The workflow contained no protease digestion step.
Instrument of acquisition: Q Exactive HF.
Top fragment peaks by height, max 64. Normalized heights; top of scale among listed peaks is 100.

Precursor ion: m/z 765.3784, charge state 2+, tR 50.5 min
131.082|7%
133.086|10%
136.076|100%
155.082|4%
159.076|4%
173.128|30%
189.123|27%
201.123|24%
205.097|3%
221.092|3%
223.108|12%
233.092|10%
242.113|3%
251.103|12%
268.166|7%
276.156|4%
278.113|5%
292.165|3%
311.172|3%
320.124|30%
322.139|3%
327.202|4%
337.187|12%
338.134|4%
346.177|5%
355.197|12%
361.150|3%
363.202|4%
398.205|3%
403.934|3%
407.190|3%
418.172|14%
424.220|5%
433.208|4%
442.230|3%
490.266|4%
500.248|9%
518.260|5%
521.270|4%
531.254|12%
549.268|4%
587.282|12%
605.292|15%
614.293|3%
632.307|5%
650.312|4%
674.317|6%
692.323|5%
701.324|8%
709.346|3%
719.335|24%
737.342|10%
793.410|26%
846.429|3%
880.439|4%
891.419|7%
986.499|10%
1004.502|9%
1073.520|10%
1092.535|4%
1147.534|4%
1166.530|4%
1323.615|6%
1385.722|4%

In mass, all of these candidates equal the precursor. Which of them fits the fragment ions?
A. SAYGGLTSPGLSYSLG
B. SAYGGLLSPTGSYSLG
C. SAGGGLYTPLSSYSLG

A, SAYGGLTSPGLSYSLG. b and y ion matches: 11 for A, 7 for B and 4 for C.

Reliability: 0.99
Ions assigned: {"189.123": "y_2 +LG", "276.156": "y_3 +S", "793.410": "y_8", "880.439": "y_9 +S", "159.076": "b_2 +SA", "322.139": "b_3 +Y", "549.268": "b_6 +GGL", "650.312": "b_7 +T", "737.342": "b_8 +S", "891.419": "b_10 +PG", "1004.502": "b_11 +L", "361.150": "b_4-H2O", "418.172": "b_5-H2O", "531.254": "b_6-H2O", "632.307": "b_7-H2O", "719.335": "b_8-H2O", "986.499": "b_11-H2O", "1073.520": "b_12-H2O", "1323.615": "b_14-H2O", "131.082": "a_2", "521.270": "a_6", "709.346": "a_8", "155.082": "internal PG", "173.128": "internal LS-CO", "201.123": "internal LS", "221.092": "internal YG", "223.108": "internal SY-CO", "233.092": "internal SY-H2O", "242.113": "internal SPG", "251.103": "internal SY", "268.166": "internal PGL", "278.113": "internal YGG", "320.124": "internal SYS-H2O", "338.134": "internal SYS", "355.197": "internal SPGL", "518.260": "internal PGLSY", "605.292": "internal PGLSYS", "136.076": "immonium Y"}